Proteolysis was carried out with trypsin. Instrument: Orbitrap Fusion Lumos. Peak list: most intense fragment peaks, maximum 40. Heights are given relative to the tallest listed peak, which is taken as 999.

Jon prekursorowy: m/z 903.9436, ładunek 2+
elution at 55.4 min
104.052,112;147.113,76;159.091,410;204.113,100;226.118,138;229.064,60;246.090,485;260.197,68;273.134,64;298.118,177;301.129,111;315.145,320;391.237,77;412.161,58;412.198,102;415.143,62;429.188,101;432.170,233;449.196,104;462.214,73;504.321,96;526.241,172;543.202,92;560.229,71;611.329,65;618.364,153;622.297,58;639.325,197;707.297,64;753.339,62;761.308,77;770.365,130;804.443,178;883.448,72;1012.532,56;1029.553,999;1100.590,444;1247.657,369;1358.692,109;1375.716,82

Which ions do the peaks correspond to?
imm M 104.05
y1 147.11
imm W 159.09
internal PQ 226.12
b2-NH3 229.06
b2 246.09
y2 260.20
internal NW-CO 273.13
internal NW 301.13
internal WQ 315.15
y3 391.24
internal PQW 412.20
b3-NH3 415.14
internal NWQ 429.19
b3 432.17
internal WQF 462.21
y4 504.32
internal PQWN 526.24
b4-NH3 543.20
b4 560.23
y5 618.36
internal PQWNL 639.33
b5 707.30
b6-NH3 761.31
internal PQWNLM 770.37
y6 804.44
y8-NH3 1012.53
y8 1029.55
y9 1100.59
y10 1247.66
y11-NH3 1358.69
y11 1375.72

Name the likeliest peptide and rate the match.
1. MNWQFAPQWNLMLK 99%